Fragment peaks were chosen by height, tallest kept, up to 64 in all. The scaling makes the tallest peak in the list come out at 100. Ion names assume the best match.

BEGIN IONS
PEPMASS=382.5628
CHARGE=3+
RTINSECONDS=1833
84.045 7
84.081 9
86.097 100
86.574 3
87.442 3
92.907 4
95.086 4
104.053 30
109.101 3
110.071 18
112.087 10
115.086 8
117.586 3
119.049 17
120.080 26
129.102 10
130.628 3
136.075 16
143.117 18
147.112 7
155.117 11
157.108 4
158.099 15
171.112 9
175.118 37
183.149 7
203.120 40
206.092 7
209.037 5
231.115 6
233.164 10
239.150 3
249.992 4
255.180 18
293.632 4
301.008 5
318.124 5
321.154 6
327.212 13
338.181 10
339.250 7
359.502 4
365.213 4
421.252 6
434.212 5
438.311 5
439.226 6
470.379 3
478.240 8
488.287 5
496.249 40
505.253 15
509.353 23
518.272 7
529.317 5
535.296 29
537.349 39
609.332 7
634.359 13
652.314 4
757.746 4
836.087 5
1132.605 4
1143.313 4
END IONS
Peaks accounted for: 175.118 is y1; 338.181 is y2; 439.226 is y3; 496.249 is y4; 609.332 is y5; 488.287 is y8++; 171.112 is b2; 327.212 is b3; 537.349 is b5; 157.108 is y1-H2O; 321.154 is y2-NH3; 478.240 is y4-H2O; 143.117 is a2; 509.353 is a5; 86.097 is imm. L/I; 112.087 is imm. R-NH3; 136.075 is imm. Y
Plausible peptides:
- AVRPILGTYR	99%
PTMs: none
Mass error: -4.4 ppm
Bonds covered: 7 of 9
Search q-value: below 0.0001
Protein match: Lipoprotein (NITMOv2_1949, A0A0K2GBM4)
Neutral mass: 1144.667 Da
Residues whose order the peaks leave open: A1-V2, P4-I5

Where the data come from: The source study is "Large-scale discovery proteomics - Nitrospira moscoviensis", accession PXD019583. Species sampled: Nitrospira moscoviensis. The proteins had been digested by trypsin. Measured on Q Exactive.